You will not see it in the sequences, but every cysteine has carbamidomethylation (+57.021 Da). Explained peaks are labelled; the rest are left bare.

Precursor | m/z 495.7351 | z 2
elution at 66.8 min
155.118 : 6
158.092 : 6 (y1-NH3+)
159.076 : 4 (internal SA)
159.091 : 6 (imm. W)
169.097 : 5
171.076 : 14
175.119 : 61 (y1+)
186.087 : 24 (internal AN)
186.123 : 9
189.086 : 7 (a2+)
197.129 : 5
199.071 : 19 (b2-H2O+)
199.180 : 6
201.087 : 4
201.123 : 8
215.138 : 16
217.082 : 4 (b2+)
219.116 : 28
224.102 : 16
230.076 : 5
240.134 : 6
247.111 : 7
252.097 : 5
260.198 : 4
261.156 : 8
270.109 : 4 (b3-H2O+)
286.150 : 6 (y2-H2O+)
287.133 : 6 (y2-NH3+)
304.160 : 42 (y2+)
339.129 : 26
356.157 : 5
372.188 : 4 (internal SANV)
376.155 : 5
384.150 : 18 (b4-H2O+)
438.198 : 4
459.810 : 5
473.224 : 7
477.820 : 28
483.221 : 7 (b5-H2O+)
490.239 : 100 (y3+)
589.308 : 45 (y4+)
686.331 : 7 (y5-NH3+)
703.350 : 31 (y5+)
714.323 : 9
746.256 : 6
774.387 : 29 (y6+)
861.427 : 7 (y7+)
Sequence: ESANVWER
Confidence: very strong
PTMs: none
Molecular formula: C42H63N13O15
Mass error: -1.0 ppm
Bond coverage: 7 of 7
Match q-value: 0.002
Observed mass: 989.456 Da
Order not shown by the fragments: none

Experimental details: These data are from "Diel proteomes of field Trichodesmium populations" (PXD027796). Sample conditions: organism: Trichodesmium; material: colonies of mixed morphology; setting: open ocean surface, subtropical Atlantic; extract: SDS protein extract, tryptic digest. Proteins were proteolysed with trypsin. Instrument of acquisition: Q Exactive HF.